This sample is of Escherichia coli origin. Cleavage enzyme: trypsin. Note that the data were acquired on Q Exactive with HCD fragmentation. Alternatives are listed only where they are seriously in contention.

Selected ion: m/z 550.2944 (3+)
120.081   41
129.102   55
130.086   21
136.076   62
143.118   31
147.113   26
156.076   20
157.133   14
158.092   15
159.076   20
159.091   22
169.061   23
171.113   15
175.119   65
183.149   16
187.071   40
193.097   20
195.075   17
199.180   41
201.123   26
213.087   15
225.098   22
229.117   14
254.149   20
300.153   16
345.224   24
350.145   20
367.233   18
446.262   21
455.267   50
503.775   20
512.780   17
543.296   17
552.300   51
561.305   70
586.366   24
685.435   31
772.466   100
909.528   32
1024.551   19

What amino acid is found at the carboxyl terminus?
Arginine (R)

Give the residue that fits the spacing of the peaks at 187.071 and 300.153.
The step is 113.082; leucine or isoleucine (L/I) has residue mass 113.084 and matches it.

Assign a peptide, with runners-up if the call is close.
EGLIDPN[Deamidated]HSVQIGIR [99%]

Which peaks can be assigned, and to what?
internal GL-CO	143.118
y1-NH3	158.092
a2	159.076
b2-H2O	169.061
internal GL	171.113
y1	175.119
b2	187.071
internal ID-CO	201.123
internal DP	213.087
internal HS	225.098
internal ID	229.117
b3	300.153
y3	345.224
internal PN[Deamidated]H	350.145
y8-H2O++	446.262
y8++	455.267
y9-H2O++	503.775
y9++	512.780
y10-H2O++	552.300
y10++	561.305
y5	586.366
y6	685.435
y7	772.466
y8	909.528
y9	1024.551

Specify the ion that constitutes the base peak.
You are looking at y7 at m/z 772.466, which corresponds to the last 7 residues (SVQIGIR), charge 1+.

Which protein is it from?
Agmatinase (speB, P60652), residues 173 to 187.

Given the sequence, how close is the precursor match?
Compared with the calculated m/z (550.2933), the error amounts to +2.0 ppm.

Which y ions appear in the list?
y1, y3, y5, y6, y7, y8, y9 and y10.